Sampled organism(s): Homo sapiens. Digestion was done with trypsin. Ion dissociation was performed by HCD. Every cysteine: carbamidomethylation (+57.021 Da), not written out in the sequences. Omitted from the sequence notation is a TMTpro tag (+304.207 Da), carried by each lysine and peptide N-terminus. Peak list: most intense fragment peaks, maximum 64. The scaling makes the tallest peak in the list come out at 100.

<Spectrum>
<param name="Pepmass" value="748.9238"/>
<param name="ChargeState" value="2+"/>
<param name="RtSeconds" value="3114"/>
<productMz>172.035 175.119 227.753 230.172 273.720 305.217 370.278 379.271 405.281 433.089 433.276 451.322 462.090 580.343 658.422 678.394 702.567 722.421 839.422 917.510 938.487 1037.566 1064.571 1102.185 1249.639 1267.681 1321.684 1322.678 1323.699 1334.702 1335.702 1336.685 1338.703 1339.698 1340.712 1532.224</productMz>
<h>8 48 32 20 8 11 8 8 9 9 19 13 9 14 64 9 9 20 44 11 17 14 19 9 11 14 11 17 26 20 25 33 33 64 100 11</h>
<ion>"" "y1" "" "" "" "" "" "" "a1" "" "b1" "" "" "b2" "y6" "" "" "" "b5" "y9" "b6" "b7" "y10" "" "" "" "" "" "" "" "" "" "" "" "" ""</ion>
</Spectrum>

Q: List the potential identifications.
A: QFSGDVVLTAR (99%)

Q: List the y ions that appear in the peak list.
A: y1, y6, y9 and y10.

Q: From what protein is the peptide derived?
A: Carbonyl reductase [NADPH] 3 (CBR3, O75828), residues 28 to 38.

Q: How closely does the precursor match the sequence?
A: The theoretical value, m/z 748.9232, yields a relative error of +0.7 ppm.